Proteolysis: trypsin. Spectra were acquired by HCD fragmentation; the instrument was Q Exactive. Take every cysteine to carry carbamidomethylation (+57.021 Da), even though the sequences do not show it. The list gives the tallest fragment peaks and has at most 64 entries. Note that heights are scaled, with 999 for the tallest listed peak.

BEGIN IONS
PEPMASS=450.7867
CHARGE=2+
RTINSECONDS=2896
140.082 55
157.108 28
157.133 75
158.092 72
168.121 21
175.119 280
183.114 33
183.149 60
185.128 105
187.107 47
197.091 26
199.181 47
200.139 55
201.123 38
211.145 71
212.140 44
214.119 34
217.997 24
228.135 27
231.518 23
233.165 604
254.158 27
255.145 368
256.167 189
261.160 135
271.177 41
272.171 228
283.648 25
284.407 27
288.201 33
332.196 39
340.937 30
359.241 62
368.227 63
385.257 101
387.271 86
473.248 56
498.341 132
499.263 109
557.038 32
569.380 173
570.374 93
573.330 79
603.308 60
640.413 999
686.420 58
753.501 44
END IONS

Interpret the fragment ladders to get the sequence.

The 2+ precursor ion, m/z 450.7867, has neutral mass 899.559 Da.

Here is the y series, read from the C-terminus and starting from water plus a proton (19.018):
y1 175.119: +156.101 = R
y2 272.171: +97.052 = P
y3 385.257: +113.086 = L/I
y4 498.341: +113.084 = L/I
y5 569.380: +71.039 = A
y6 640.413: +71.033 = A
y7 753.501: +113.088 = L/I
From the final y ion to the full peptide (MH+): 147.07 = F

Beginning at a proton (1.007), read the b ions from the N-terminus:
b2 261.160: +260.153 = a gap that may be F + L/I (this step gives no order)
b3 332.196: +71.036 = A

Spectrum assigned to FIAAIIPR (calc. 899.559 Da). The ladders do not distinguish L from I.

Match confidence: 0.99
Marked peaks: y1-H2O = 157.108, internal IA-CO = 157.133, y1-NH3 = 158.092, y1 = 175.119, internal IP-CO = 183.149, internal IA = 185.128, internal IP = 211.145, a2 = 233.165, y2-NH3 = 255.145, internal IAA = 256.167, b2 = 261.160, y2 = 272.171, b3 = 332.196, y3-NH3 = 368.227, y3 = 385.257, y4 = 498.341, y5 = 569.380, y6 = 640.413, y7 = 753.501